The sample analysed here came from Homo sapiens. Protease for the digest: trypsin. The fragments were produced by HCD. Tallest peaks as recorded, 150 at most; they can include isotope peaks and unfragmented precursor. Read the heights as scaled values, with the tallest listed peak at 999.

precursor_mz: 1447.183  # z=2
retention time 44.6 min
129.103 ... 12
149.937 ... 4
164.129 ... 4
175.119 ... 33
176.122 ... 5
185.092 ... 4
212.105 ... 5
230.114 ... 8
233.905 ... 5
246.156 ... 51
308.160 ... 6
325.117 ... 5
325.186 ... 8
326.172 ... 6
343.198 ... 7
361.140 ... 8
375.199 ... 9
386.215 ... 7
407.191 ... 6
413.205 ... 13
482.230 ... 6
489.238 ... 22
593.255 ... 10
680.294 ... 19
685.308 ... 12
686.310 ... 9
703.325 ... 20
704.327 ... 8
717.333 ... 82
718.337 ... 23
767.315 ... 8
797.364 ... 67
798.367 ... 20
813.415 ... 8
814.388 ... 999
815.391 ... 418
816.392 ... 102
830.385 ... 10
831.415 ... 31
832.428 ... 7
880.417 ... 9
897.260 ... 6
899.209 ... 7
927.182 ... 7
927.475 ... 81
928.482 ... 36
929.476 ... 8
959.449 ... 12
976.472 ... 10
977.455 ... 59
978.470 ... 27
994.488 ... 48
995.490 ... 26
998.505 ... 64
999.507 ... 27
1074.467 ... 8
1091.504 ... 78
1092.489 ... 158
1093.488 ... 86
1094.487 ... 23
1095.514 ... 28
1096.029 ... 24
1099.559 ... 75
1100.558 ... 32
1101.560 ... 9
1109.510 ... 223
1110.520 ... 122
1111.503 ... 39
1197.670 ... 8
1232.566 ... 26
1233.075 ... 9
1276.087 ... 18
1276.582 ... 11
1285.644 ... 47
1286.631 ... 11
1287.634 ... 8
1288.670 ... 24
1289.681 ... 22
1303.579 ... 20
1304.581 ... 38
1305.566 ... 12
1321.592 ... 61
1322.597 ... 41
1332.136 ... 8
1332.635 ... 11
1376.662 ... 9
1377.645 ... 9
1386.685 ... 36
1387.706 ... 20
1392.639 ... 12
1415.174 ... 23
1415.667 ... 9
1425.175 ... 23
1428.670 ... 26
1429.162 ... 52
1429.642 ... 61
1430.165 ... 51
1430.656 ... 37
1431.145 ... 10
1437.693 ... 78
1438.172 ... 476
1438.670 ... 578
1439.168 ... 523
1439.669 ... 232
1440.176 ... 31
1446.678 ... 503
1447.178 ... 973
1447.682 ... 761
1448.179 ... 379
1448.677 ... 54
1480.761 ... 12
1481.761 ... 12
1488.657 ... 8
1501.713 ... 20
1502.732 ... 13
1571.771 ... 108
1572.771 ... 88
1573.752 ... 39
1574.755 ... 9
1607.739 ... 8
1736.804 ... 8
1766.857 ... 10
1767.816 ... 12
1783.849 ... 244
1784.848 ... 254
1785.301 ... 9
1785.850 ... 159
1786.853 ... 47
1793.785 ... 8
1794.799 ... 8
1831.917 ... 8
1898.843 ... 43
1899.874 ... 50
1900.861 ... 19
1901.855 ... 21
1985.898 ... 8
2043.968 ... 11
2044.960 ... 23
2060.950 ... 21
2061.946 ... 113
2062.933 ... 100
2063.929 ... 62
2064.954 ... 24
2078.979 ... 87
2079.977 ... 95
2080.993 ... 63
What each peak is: y1+ +R at 175.119, y2+ +A at 246.156, y3+ +E at 375.199, y4+ +N at 489.238, y6+ +PM at 717.333, y7+ +P at 814.388, y8+ +L at 927.475, y9+ +A at 998.505, y10+ +T at 1099.559, y11+ +W at 1285.644, y12+ +T at 1386.685, y14+ +AN at 1571.771, y16+ +PD at 1783.849, y17+ +D at 1898.843, y18+ +Y at 2061.946, y19++ +K at 1095.514, y24++ at 1332.136, b2+ +QT at 230.114, b3+ +L at 343.198, b7+ at 703.325, b8+ +K at 831.415, b9+ +Y at 994.488, b10+ +D at 1109.510, b12+ +PD at 1321.592, b13+ +A at 1392.639, b15+ +NT at 1607.739, b16+ +W at 1793.785, b19+ +TAL at 2078.979, y7-NH3+ at 797.364, b2-H2O+ at 212.105, b3-H2O+ at 325.186, b3-NH3+ at 326.172, b4-NH3+ at 413.205, b7-H2O+ at 685.308, b8-H2O+ at 813.415, b9-H2O+ at 976.472, b9-NH3+ at 977.455, b10-H2O+ at 1091.504, b10-NH3+ at 1092.489, b12-H2O+ at 1303.579, b12-NH3+ at 1304.581, b14-H2O+ at 1488.657, b19-H2O+ at 2060.950, p-H2O++ at 1437.693, p-NH3++ at 1438.172, p++ at 1446.678, internal-KYD at 407.191, y1+ M+1 at 176.122, b7-H2O+ M+1 at 686.310, b7+ M+1 at 704.327, y6+ M+1 at 718.337, y7-NH3+ M+1 at 798.367, y7+ M+1 at 815.391, y7+ M+2 at 816.392, y8+ M+1 at 928.482, b9+ M+1 at 995.490, y9+ M+1 at 999.507, b10-NH3+ M+1 at 1093.488, b10-NH3+ M+2 at 1094.487, y10+ M+1 at 1100.558, y10+ M+2 at 1101.560, b10+ M+1 at 1110.520, b12+ M+1 at 1322.597, y24++ M+1 at 1332.635, p-NH3++ M+1 at 1438.670, p-NH3++ M+2 at 1439.168, p-NH3++ M+3 at 1439.669, p++ M+1 at 1447.178, p++ M+2 at 1447.682, p++ M+3 at 1448.179, y14+ M+1 at 1572.771, y16+ M+1 at 1784.848, y16+ M+2 at 1785.850, y16+ M+3 at 1786.853, b16+ M+1 at 1794.799, y18+ M+1 at 2062.933, y18+ M+2 at 2063.929, b19+ M+1 at 2079.977, b19+ M+2 at 2080.993
Call: QTLSSGEKYDPDANTWTALPPMNEAR selected as M+1
Confidence in the match: highly likely, 90%
Could also be: n/a
Calculated monoisotopic mass: 2891.3396 Da
Share of listed intensity explained: 89%
Bond coverage: 19 of 25
From protein: Gigaxonin (GAN, Q9H2C0)
Observed mass: 2892.351 Da (M+1 peak)
Order taken from the database: Q1-T2, S4-E7, P11-D12, P21-M22